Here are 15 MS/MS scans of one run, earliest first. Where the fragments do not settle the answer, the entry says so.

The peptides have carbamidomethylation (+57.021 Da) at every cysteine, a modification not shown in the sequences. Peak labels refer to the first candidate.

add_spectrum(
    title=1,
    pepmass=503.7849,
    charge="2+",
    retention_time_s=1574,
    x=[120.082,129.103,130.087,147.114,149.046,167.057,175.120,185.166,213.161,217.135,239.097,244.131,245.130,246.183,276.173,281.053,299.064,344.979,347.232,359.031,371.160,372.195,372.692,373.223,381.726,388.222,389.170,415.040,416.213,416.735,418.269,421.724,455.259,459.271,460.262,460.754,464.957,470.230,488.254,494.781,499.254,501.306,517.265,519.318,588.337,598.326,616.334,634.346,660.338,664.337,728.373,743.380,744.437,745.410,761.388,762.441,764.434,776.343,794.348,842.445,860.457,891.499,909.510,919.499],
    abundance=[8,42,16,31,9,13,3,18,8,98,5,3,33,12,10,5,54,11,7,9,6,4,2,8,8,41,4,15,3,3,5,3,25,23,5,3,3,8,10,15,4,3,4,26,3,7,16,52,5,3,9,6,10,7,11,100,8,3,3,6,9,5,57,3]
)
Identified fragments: 147.114 -> y1 +K; 246.183 -> y2 +V; 347.232 -> y3 +T; 418.269 -> y4 +A; 519.318 -> y5 +T; 634.346 -> y6 +D; 762.441 -> y7 +K; 381.726 -> y7(2+); 909.510 -> y8 +F; 455.259 -> y8(2+); 245.130 -> b2 +PF; 373.223 -> b3 +K; 488.254 -> b4 +D; 660.338 -> b6 +TA; 761.388 -> b7 +T; 860.457 -> b8 +V; 129.103 -> y1-H2O; 130.087 -> y1-NH3; 501.306 -> y5-H2O; 616.334 -> y6-H2O; 744.437 -> y7-H2O; 745.410 -> y7-NH3; 891.499 -> y8-H2O; 743.380 -> b7-H2O; 372.195 -> b7-H2O(2+); 842.445 -> b8-H2O; 421.724 -> b8-H2O(2+); 217.135 -> a2; 460.262 -> a4; 494.781 -> precursor-H2O(2+); 244.131 -> int KD; 276.173 -> int FK; 389.170 -> int DTAT; 120.082 -> immonium F
Candidate: PFKDTATVK
Chance of being right: 99%

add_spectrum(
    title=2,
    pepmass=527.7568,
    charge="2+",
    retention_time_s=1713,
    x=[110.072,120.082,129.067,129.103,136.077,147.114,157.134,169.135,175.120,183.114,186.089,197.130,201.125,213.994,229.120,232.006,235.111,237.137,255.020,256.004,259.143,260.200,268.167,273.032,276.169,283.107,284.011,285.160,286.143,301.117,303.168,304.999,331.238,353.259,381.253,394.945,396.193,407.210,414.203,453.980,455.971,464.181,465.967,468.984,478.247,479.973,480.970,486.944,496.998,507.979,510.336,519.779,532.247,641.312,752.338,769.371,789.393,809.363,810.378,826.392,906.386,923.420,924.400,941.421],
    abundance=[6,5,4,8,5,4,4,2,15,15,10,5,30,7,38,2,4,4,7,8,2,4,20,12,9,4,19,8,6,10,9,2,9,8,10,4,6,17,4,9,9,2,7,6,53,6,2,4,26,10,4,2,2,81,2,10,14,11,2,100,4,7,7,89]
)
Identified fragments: 175.120 -> y1 +R; 276.169 -> y2 +T; 407.210 -> y3 +M; 478.247 -> y4 +A; 641.312 -> y5 +Y; 769.371 -> y6 +Q; 826.392 -> y7 +G; 941.421 -> y8 +D; 229.120 -> b2 +ID; 286.143 -> b3 +G; 414.203 -> b4 +Q; 259.143 -> y2-NH3; 752.338 -> y6-NH3; 809.363 -> y7-NH3; 924.400 -> y8-NH3; 396.193 -> b4-H2O; 201.125 -> a2; 186.089 -> int GQ; 235.111 -> int YA; 301.117 -> int DGQ; 464.181 -> int DGQY; 136.077 -> immonium Y
Candidate: IDGQYAMTR
Chance of being right: 99%

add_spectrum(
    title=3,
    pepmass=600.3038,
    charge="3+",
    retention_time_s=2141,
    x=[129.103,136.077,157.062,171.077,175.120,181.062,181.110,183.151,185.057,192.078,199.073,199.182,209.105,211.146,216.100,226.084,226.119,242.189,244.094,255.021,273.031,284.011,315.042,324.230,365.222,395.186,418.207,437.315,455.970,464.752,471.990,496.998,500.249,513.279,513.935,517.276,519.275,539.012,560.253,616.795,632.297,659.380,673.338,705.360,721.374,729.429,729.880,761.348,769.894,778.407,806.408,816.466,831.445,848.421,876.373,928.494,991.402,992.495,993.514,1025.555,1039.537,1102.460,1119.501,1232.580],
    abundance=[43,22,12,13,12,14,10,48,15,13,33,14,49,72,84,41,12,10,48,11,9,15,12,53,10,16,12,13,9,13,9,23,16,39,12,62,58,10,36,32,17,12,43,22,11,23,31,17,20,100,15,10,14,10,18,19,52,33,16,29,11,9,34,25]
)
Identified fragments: 418.207 -> y3 +REN; 517.276 -> y4 +V; 761.348 -> y6 +ED; 876.373 -> y7 +D; 991.402 -> y8 +D; 1119.501 -> y9 +K; 560.253 -> y9(2+); 1232.580 -> y10 +I; 616.795 -> y10(2+); 673.338 -> y11(2+) +I; 729.880 -> y12(2+) +L; 778.407 -> y13(2+) +P; 519.275 -> y13(3+); 244.094 -> b2 +NE; 500.249 -> y4-NH3; 721.374 -> y12-NH3(2+); 769.894 -> y13-NH3(2+); 226.084 -> b2-H2O; 216.100 -> a2; 183.151 -> int PL-CO; 211.146 -> int PL; 242.189 -> int IK; 324.230 -> int PLI; 437.315 -> int PLII
Candidate: NEPLIIKDDEDVREN
Chance of being right: 99%

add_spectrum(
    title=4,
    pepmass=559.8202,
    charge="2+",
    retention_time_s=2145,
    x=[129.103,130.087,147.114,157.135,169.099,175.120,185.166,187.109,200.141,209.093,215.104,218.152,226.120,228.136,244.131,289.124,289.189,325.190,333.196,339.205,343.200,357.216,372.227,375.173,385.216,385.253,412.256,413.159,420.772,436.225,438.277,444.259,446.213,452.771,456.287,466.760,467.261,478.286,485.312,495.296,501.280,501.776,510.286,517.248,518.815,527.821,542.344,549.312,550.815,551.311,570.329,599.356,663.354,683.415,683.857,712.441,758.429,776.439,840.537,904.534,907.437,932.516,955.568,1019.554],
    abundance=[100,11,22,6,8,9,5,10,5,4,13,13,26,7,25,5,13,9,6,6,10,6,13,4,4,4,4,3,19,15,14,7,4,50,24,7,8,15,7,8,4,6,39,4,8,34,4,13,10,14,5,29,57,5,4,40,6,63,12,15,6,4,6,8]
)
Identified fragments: 147.114 -> y1 +K; 218.152 -> y2 +A; 289.189 -> y3 +A; 436.225 -> y4 +M[Oxidation]; 549.312 -> y5 +I; 663.354 -> y6 +N; 776.439 -> y7 +L; 904.534 -> y8 +K; 452.771 -> y8(2+); 1019.554 -> y9 +D; 510.286 -> y9(2+); 215.104 -> b2 +VD; 343.200 -> b3 +K; 456.287 -> b4 +L; 570.329 -> b5 +N; 683.415 -> b6 +I; 129.103 -> y1-H2O; 130.087 -> y1-NH3; 200.141 -> y2-H2O; 372.227 -> y4-CH4SO; 485.312 -> y5-CH4SO; 599.356 -> y6-CH4SO; 712.441 -> y7-CH4SO; 840.537 -> y8-CH4SO; 420.772 -> y8-CH4SO(2+); 444.259 -> y8-NH3(2+); 955.568 -> y9-CH4SO; 478.286 -> y9-CH4SO(2+); 501.280 -> y9-H2O(2+); 501.776 -> y9-NH3(2+); 325.190 -> b3-H2O; 438.277 -> b4-H2O; 187.109 -> a2; 527.821 -> precursor-CH4SO(2+); 550.815 -> precursor-H2O(2+); 551.311 -> precursor-NH3(2+); 228.136 -> int LN; 244.131 -> int DK; 357.216 -> int DKL; 375.173 -> int NIM[Oxidation]; 446.213 -> int NIM[Oxidation]A
Candidate: VDKLNIM[Oxidation]AAK
Chance of being right: 99%

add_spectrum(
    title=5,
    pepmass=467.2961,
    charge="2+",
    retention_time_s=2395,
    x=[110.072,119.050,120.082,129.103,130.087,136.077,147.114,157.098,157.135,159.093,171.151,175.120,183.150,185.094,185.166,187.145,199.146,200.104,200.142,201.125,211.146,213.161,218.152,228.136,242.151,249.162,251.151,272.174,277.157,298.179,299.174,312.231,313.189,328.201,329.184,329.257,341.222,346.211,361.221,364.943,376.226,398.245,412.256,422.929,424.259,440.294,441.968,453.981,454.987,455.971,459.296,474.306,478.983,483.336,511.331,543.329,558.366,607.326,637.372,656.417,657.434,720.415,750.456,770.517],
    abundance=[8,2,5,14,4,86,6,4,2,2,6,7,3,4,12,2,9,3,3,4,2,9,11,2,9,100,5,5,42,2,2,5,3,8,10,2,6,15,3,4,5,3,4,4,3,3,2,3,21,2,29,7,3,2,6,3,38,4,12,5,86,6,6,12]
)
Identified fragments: 147.114 -> y1 +K; 218.152 -> y2 +A; 346.211 -> y3 +Q; 459.296 -> y4 +I; 558.366 -> y5 +V; 657.434 -> y6 +V; 770.517 -> y7 +L; 277.157 -> b2 +YL; 376.226 -> b3 +V; 129.103 -> y1-H2O; 130.087 -> y1-NH3; 200.142 -> y2-H2O; 201.125 -> y2-NH3; 328.201 -> y3-H2O; 329.184 -> y3-NH3; 249.162 -> a2; 171.151 -> int VV-CO; 185.166 -> int LV-CO; 199.146 -> int VV; 200.104 -> int QA; 213.161 -> int LV; 242.151 -> int IQ; 312.231 -> int LVV; 313.189 -> int IQA; 341.222 -> int VIQ; 412.256 -> int VIQA; 136.077 -> immonium Y
Candidate: YLVVIQAK
Chance of being right: 99%

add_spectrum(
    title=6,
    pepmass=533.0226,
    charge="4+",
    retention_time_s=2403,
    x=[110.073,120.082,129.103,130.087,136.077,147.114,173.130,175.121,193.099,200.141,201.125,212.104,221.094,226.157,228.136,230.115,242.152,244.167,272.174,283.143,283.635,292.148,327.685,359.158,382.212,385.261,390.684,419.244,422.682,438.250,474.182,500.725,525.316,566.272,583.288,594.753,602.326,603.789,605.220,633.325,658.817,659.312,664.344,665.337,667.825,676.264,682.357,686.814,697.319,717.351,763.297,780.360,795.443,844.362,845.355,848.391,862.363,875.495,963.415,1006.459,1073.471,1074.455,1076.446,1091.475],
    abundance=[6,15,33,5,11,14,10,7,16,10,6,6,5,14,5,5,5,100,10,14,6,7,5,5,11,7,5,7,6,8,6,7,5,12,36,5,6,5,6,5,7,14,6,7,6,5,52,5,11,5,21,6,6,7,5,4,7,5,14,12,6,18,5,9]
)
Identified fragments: 147.114 -> y1 +K; 244.167 -> y2 +P; 717.351 -> y6; 848.391 -> y7 +M; 1006.459 -> y9 +SA; 603.789 -> y11(2+) +TV; 667.825 -> y12(2+) +Q; 583.288 -> b6; 292.148 -> b6(2+); 682.357 -> b7 +V; 795.443 -> b8 +I; 129.103 -> y1-H2O; 130.087 -> y1-NH3; 226.157 -> y2-H2O; 658.817 -> y12-H2O(2+); 659.312 -> y12-NH3(2+); 283.143 -> b3-H2O; 283.635 -> b6-NH3(2+); 664.344 -> b7-H2O; 665.337 -> b7-NH3; 173.130 -> int TV-CO; 200.141 -> int QV-CO; 201.125 -> int TV; 212.104 -> int QT-H2O; 228.136 -> int QV; 230.115 -> int QT; 242.152 -> int IQ; 359.158 -> int DKD; 382.212 -> int PGQV
Candidate: N[Deamidated]GKPGQVIQTVSAMDKDDPK
Chance of being right: 80%
Other possibilities: NGKPGQ[Deamidated]VIQTVSAMDKDDPK - 15%

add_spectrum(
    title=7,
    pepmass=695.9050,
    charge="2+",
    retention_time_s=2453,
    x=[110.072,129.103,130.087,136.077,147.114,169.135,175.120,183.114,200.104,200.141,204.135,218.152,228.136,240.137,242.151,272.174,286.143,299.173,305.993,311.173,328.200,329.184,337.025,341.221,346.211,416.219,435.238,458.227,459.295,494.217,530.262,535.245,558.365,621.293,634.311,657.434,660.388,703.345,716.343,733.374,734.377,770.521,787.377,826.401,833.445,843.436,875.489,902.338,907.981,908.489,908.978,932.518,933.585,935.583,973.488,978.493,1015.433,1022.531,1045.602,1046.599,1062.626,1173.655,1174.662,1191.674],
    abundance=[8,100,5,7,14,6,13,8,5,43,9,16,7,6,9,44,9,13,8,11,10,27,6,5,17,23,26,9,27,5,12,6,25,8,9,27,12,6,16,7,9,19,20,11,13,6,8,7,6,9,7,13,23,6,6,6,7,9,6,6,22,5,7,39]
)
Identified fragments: 147.114 -> y1 +K; 218.152 -> y2 +A; 346.211 -> y3 +Q; 459.295 -> y4 +I; 558.365 -> y5 +V; 657.434 -> y6 +V; 770.521 -> y7 +L; 933.585 -> y8 +Y; 1062.626 -> y9 +E; 1191.674 -> y10 +E; 660.388 -> y11(2+) +K; 200.141 -> b2 +AK; 329.184 -> b3 +E; 458.227 -> b4 +E; 621.293 -> b5 +Y; 734.377 -> b6 +L; 833.445 -> b7 +V; 932.518 -> b8 +V; 1045.602 -> b9 +I; 1173.655 -> b10 +Q; 129.103 -> y1-H2O; 130.087 -> y1-NH3; 328.200 -> y3-H2O; 183.114 -> b2-NH3; 311.173 -> b3-H2O; 200.104 -> int QA; 242.151 -> int IQ; 341.221 -> int VIQ; 535.245 -> int EEYL; 136.077 -> immonium Y; 1046.599 -> b9 isotope; 1174.662 -> b10 isotope
Candidate: AKEEYLVVIQAK
Chance of being right: 99%

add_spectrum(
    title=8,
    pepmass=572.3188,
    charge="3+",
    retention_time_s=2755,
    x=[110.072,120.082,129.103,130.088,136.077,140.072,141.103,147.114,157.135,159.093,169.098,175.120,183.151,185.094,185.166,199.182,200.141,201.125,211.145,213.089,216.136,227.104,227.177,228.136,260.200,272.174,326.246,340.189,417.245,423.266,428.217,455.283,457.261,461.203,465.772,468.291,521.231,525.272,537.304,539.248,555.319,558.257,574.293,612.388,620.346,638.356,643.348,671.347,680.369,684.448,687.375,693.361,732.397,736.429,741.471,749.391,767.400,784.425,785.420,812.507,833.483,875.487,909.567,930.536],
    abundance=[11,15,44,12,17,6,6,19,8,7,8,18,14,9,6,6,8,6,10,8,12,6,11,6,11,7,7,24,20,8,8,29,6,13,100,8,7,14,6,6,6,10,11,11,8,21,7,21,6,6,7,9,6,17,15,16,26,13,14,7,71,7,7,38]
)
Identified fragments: 147.114 -> y1 +K; 260.200 -> y2 +I; 736.429 -> y6; 833.483 -> y7 +P; 417.245 -> y7(2+); 930.536 -> y8 +P; 465.772 -> y8(2+); 129.103 -> y1-H2O; 130.088 -> y1-NH3; 457.261 -> y8-NH3(2+); 213.089 -> b2-H2O; 428.217 -> b4-H2O; 525.272 -> b5-H2O; 638.356 -> b6-H2O; 767.400 -> b7-H2O; 183.151 -> int PL-CO; 185.094 -> int PS; 199.182 -> int II-CO; 211.145 -> int PL; 216.136 -> int SK; 227.104 -> int EP; 227.177 -> int II; 340.189 -> int PLE; 558.257 -> int PPSEF; 574.293 -> int PSEFI; 671.347 -> int PPSEFI; 687.375 -> int PSEFII; 120.082 -> immonium F
Candidate: ETSKPLEPPSEFIIK
Chance of being right: 90%

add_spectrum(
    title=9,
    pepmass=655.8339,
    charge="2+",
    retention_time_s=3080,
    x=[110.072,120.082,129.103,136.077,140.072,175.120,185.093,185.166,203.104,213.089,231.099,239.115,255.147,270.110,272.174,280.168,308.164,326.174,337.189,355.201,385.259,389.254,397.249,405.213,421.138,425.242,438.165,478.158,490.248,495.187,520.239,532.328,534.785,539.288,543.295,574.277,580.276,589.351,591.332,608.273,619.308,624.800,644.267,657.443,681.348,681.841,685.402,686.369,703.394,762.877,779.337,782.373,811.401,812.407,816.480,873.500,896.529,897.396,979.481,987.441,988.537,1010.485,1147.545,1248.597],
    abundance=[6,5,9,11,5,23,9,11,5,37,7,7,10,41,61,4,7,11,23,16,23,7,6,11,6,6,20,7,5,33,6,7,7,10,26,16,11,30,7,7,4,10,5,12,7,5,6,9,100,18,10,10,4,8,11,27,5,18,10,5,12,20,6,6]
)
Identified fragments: 175.120 -> y1 +R; 272.174 -> y2 +P; 385.259 -> y3 +L; 532.328 -> y4 +F; 589.351 -> y5 +G; 703.394 -> y6 +N; 816.480 -> y7 +I; 873.500 -> y8 +G; 988.537 -> y9 +D; 543.295 -> y10(2+) +P; 438.165 -> b4; 495.187 -> b5 +G; 608.273 -> b6 +I; 779.337 -> b8 +NG; 255.147 -> y2-NH3; 686.369 -> y6-NH3; 534.785 -> y10-NH3(2+); 421.138 -> b4-NH3; 478.158 -> b5-NH3; 580.276 -> a6; 185.093 -> int PD-CO; 213.089 -> int PD; 270.110 -> int PDG; 120.082 -> immonium F
Candidate: [Gln->pyro-Glu]-QNPDGINGFLPR
Chance of being right: 50%
Other possibilities: [Gln->pyro-Glu]-QNPDGINGFIPR - 50%

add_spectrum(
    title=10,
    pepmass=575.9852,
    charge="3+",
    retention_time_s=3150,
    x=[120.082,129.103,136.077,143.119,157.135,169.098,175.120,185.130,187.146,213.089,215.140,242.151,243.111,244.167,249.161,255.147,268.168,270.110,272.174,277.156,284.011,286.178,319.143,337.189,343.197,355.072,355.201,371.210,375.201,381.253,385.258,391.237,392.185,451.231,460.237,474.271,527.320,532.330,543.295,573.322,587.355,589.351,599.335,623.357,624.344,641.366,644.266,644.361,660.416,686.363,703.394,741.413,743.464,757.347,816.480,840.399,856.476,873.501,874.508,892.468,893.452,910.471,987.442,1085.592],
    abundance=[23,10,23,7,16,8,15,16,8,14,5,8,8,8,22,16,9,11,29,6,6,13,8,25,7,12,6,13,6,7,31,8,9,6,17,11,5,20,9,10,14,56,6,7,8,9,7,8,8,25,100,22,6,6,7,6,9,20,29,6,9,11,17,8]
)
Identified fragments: 175.120 -> y1 +R; 272.174 -> y2 +P; 385.258 -> y3 +L; 532.330 -> y4 +F; 589.351 -> y5 +G; 703.394 -> y6 +N; 816.480 -> y7 +I; 873.501 -> y8 +G; 1085.592 -> y10 +PD; 543.295 -> y10(2+); 185.130 -> b2 +IA; 286.178 -> b3 +T; 527.320 -> b5 +LQ; 641.366 -> b6 +N; 910.471 -> b9 +PDG; 255.147 -> y2-NH3; 686.363 -> y6-NH3; 856.476 -> y8-NH3; 268.168 -> b3-H2O; 381.253 -> b4-H2O; 623.357 -> b6-H2O; 624.344 -> b6-NH3; 893.452 -> b9-NH3; 157.135 -> a2; 187.146 -> int TL-CO; 213.089 -> int PD; 215.140 -> int TL; 242.151 -> int LQ; 243.111 -> int QN; 270.110 -> int PDG; 319.143 -> int NGF; 343.197 -> int TLQ; 120.082 -> immonium F
Candidate: IATLQNPDGINGFLPR
Chance of being right: 50%
Other possibilities: IATLQNPDGINGFIPR - 50%

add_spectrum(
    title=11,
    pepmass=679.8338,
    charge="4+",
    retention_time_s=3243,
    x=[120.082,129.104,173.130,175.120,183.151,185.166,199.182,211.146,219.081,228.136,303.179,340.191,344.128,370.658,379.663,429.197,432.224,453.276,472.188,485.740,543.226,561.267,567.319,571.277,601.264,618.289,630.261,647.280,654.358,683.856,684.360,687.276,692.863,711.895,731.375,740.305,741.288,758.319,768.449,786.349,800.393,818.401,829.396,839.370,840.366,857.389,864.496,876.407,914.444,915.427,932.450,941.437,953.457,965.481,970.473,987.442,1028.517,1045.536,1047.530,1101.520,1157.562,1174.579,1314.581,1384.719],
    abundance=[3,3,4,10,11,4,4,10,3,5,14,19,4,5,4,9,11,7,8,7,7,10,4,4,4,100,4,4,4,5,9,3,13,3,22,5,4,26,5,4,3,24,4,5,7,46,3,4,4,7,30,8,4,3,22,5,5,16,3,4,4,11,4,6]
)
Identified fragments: 175.120 -> y1 +R; 303.179 -> y2 +Q; 432.224 -> y3 +E; 561.267 -> y4 +E; 618.289 -> y5 +G; 731.375 -> y6 +L; 818.401 -> y7 +S; 932.450 -> y8 +N; 1045.536 -> y9 +L; 1174.579 -> y10 +E; 1384.719 -> y12 +PL; 692.863 -> y12(2+); 543.226 -> b5; 630.261 -> b6 +S; 758.319 -> b7 +Q; 857.389 -> b8 +V; 970.473 -> b9 +L; 1101.520 -> b10 +M; 601.264 -> y5-NH3; 800.393 -> y7-H2O; 914.444 -> y8-H2O; 915.427 -> y8-NH3; 1028.517 -> y9-NH3; 1157.562 -> y10-NH3; 683.856 -> y12-H2O(2+); 740.305 -> b7-H2O; 741.288 -> b7-NH3; 839.370 -> b8-H2O; 840.366 -> b8-NH3; 1314.581 -> b13-H2O; 829.396 -> a8; 183.151 -> int PL-CO; 211.146 -> int PL; 219.081 -> int MS; 228.136 -> int QV; 340.191 -> int PLE; 344.128 -> int PMN[Deamidated]; 453.276 -> int PLEL; 472.188 -> int PMN[Deamidated]Q; 567.319 -> int PLELN
Candidate: APMN[Deamidated]QSQVLMSGSPLELNSLGEEQR
Chance of being right: 55%
Other possibilities: APMNQ[Deamidated]SQVLMSGSPLELNSLGEEQR - 40%

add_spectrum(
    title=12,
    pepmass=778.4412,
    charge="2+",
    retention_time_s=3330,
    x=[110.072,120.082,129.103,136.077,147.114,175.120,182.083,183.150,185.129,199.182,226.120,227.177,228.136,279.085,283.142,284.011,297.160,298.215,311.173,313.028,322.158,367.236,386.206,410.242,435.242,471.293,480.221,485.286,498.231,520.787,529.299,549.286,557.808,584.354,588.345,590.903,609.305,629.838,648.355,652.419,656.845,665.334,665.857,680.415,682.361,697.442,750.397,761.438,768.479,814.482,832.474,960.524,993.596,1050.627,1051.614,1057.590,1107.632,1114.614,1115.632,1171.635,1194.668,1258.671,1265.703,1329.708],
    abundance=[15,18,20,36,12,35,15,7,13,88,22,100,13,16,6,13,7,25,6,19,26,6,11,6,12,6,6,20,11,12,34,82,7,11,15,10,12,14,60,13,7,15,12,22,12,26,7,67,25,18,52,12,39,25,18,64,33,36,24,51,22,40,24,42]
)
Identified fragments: 175.120 -> y1 +R; 322.158 -> y2 +M[Oxidation]; 435.242 -> y3 +I; 549.286 -> y4 +N; 648.355 -> y5 +V; 761.438 -> y6 +L; 832.474 -> y7 +A; 1057.590 -> y9 +PQ; 529.299 -> y9(2+); 1114.614 -> y10 +G; 557.808 -> y10(2+); 1171.635 -> y11 +G; 1258.671 -> y12 +S; 629.838 -> y12(2+); 1329.708 -> y13 +A; 227.177 -> b2 +IL; 298.215 -> b3 +A; 485.286 -> y4-CH4SO; 584.354 -> y5-CH4SO; 697.442 -> y6-CH4SO; 768.479 -> y7-CH4SO; 993.596 -> y9-CH4SO; 520.787 -> y9-NH3(2+); 1107.632 -> y11-CH4SO; 1194.668 -> y12-CH4SO; 1265.703 -> y13-CH4SO; 656.845 -> y13-NH3(2+); 367.236 -> b4-H2O; 199.182 -> a2; 185.129 -> int LA; 226.120 -> int PQ; 228.136 -> int NI; 283.142 -> int GPQ; 297.160 -> int PQA; 410.242 -> int PQAL
Candidate: ILASGGPQALVNIM[Oxidation]R
Chance of being right: 99%

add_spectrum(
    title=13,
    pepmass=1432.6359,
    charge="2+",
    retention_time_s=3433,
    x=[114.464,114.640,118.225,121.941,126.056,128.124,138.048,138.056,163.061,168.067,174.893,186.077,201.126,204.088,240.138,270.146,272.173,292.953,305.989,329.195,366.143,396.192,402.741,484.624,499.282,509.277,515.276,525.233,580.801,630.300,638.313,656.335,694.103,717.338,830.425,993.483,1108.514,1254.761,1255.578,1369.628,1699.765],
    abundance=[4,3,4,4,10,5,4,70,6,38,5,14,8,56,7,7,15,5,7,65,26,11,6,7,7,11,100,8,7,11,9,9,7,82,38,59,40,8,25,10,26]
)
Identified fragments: 272.173 -> y2 +PR; 329.195 -> y3 +G; 515.276 -> y4 +W; 630.300 -> y5 +D; 717.338 -> y6 +S; 830.425 -> y7 +L; 993.483 -> y8 +Y; 1108.514 -> y9 +D; 1255.578 -> y10 +F; 1369.628 -> y11 +N; 1699.765 -> y14 +SDQ; 240.138 -> b3-H2O; 656.335 -> b7-H2O; 201.126 -> int SL
Candidate: GSLSSLESTTSDSDQNFDYLSDWGPR
Chance of being right: 90%

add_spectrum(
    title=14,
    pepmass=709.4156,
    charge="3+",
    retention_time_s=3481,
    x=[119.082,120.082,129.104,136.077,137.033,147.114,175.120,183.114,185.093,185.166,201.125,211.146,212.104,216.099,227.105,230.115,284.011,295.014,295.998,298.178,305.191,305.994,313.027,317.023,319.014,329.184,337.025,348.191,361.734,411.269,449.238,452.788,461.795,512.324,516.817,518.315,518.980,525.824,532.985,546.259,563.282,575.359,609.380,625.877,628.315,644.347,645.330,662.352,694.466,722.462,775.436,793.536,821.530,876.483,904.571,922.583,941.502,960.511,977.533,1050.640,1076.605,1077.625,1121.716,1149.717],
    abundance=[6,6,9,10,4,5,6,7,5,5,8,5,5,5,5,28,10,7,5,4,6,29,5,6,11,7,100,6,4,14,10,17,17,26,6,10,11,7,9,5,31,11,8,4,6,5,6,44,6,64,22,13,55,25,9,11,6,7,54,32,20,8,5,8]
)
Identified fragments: 147.114 -> y1 +K; 348.191 -> y3 +NS; 449.238 -> y4 +T; 563.282 -> y5 +N; 662.352 -> y6 +V; 775.436 -> y7 +L; 876.483 -> y8 +T; 977.533 -> y9 +T; 1076.605 -> y10 +V; 512.324 -> b4; 609.380 -> b5 +P; 305.191 -> b5(2+); 722.462 -> b6 +L; 361.734 -> b6(2+); 821.530 -> b7 +V; 411.269 -> b7(2+); 922.583 -> b8 +T; 461.795 -> b8(2+); 1050.640 -> b9 +Q; 525.824 -> b9(2+); 1149.717 -> b10 +V; 575.359 -> b10(2+); 625.877 -> b11(2+) +T; 129.104 -> y1-H2O; 546.259 -> y5-NH3; 644.347 -> y6-H2O; 645.330 -> y6-NH3; 960.511 -> y9-NH3; 904.571 -> b8-H2O; 452.788 -> b8-H2O(2+); 516.817 -> b9-H2O(2+); 694.466 -> a6; 793.536 -> a7; 1121.716 -> a10; 183.114 -> int VT-H2O; 201.125 -> int VT; 211.146 -> int PL; 212.104 -> int TQ-H2O; 216.099 -> int NT; 227.105 -> int EP; 230.115 -> int TQ; 329.184 -> int VTQ
Candidate: RLLEPLVTQVTTLVNTNSK
Chance of being right: 99%

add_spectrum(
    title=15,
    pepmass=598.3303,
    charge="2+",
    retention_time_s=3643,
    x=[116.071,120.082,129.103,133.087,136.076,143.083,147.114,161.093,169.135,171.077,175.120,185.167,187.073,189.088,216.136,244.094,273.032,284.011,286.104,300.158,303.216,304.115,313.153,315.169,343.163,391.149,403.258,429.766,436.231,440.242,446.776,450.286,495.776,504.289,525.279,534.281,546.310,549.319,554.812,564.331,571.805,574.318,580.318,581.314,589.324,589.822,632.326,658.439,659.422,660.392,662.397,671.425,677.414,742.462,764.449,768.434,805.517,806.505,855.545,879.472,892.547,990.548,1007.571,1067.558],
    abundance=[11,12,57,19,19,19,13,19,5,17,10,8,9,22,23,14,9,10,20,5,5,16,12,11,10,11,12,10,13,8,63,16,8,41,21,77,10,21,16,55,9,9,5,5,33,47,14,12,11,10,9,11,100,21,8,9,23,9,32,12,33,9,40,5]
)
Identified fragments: 147.114 -> y1 +K; 303.216 -> y2 +R; 450.286 -> y3 +F; 564.331 -> y4 +N; 677.414 -> y5 +L; 805.517 -> y6 +K; 403.258 -> y6(2+); 892.547 -> y7 +S; 446.776 -> y7(2+); 1007.571 -> y8 +D; 504.289 -> y8(2+); 554.812 -> y9(2+) +T; 189.088 -> b2 +ST; 304.115 -> b3 +D; 391.149 -> b4 +S; 632.326 -> b6 +KL; 525.279 -> b9(2+) +NFR; 129.103 -> y1-H2O; 660.392 -> y5-NH3; 990.548 -> y8-NH3; 495.776 -> y8-NH3(2+); 171.077 -> b2-H2O; 286.104 -> b3-H2O; 161.093 -> a2; 589.324 -> precursor-H2O(2+); 589.822 -> precursor-NH3(2+); 216.136 -> int SK; 120.082 -> immonium F
Candidate: STDSKLNFRK
Chance of being right: 99%

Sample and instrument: Species of origin: Homo sapiens. The technique used to fragment the peptides was HCD.